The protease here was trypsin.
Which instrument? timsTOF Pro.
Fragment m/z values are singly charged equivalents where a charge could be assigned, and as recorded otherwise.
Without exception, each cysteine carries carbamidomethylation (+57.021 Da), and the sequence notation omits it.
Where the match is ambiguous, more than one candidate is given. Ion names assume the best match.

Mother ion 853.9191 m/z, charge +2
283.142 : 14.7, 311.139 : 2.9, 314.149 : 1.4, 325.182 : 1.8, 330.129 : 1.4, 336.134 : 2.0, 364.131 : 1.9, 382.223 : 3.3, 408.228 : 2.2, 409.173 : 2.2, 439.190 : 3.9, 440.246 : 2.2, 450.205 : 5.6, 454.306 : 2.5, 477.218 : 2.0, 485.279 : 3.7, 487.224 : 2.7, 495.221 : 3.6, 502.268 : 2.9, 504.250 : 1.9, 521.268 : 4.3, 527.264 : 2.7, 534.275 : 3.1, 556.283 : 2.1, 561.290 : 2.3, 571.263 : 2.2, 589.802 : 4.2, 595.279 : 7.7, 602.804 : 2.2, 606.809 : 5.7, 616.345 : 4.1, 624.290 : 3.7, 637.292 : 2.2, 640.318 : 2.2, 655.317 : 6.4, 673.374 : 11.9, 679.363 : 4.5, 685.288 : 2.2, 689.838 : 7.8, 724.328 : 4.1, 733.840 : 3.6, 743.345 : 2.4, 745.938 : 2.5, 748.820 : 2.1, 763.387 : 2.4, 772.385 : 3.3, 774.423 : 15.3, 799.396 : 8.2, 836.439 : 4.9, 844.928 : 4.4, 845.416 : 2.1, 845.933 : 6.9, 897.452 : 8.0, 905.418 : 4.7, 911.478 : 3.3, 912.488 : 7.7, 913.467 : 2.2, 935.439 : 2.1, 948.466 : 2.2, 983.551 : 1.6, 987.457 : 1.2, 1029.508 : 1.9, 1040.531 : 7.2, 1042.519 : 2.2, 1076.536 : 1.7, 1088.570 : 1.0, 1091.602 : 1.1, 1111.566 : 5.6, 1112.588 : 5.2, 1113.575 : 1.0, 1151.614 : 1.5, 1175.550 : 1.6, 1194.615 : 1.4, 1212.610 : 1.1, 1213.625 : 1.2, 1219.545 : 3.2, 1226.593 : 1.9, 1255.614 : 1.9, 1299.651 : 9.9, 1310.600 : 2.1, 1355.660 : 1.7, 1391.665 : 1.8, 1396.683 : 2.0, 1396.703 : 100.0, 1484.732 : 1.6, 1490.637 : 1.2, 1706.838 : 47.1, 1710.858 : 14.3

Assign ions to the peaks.
y5	673.374
y6 +T	774.423
y7 +H	911.478
y8 +E	1040.531
y9 +A	1111.566
y9(2+)	556.283
y10 +T	1212.610
y10(2+)	606.809
y11 +S	1299.651
y12 +P	1396.703
y13(2+) +F	772.385
b2 +YF	311.139
b4 +PS	495.221
y10-18	1194.615
y12-18(2+)	689.838
y13-18(2+)	763.387
b4-18	477.218
a2	283.142
prec-18(2+)	844.928
prec-17(2+)	845.416
prec	1706.838
TAEH internal	439.190

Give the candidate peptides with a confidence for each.
  YFPSTAEHTLQWAR	99%

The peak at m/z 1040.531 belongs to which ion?
m/z 1040.531 represents y8, namely the last 8 residues (EHTLQWAR), charge 1+.

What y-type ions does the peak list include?
y5, y6, y7, y8, y9, y10, y11, y12 and y13.